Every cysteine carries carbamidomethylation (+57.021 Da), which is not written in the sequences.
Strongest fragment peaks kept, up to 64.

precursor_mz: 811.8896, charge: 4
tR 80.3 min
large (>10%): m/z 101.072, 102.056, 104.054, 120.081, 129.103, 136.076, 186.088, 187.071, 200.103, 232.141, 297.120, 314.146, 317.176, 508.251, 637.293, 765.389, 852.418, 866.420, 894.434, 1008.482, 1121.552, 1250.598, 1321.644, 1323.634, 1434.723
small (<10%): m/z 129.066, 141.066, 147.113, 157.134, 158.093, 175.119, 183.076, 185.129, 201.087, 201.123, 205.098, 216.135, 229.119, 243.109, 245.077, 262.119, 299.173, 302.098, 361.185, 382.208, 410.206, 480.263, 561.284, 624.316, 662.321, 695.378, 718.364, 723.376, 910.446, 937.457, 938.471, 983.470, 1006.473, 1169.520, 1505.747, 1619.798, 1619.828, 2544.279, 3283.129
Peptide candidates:
1. SKGFGFVEMADEGAAQNAIAELNEKEFEGR: near certain
Molecular formula: C140H214N38O49S
Calculated mass: 3243.5143 Da
Error: +4.6 ppm
Share of listed intensity explained: 79%
Annotation: 1321.644: y11; 120.081: Imm-F; 1008.482: y8; 765.389: y6; 232.141: y2; 1434.723: y12; 200.103: internal-AQ; 637.293: y5; 102.056: Imm-E; 1250.598: y10; 104.054: Imm-M; 508.251: y4; 101.072: Imm-Q; 852.418: b8; 1121.552: y9; 186.088: internal-NA; 314.146: internal-AQN; 894.434: y7; 187.071: internal-AD; 302.098: internal-DEG; 245.077: internal-DE; 129.066: internal-GA; 243.109: internal-QN; 1505.747: y13; 361.185: y3; 158.093: y1-NH3; 201.087: internal-AE; 185.129: internal-AI; 723.376: b7; 157.134: internal-AI-CO; 229.119: internal-VE; 1619.798: y14; 175.119: y1; 299.173: internal-NAI; 561.284: y9++; 983.470: b9; 216.135: b2; 201.123: internal-VE-CO; 262.119: internal-GFG; 624.316: b6; 205.098: internal-GF; 183.076: internal-AE-H2O; 1169.520: b11

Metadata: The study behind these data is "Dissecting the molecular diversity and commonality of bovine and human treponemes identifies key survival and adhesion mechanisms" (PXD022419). Digestion of the proteins employed trypsin. Spectrometer: Q Exactive.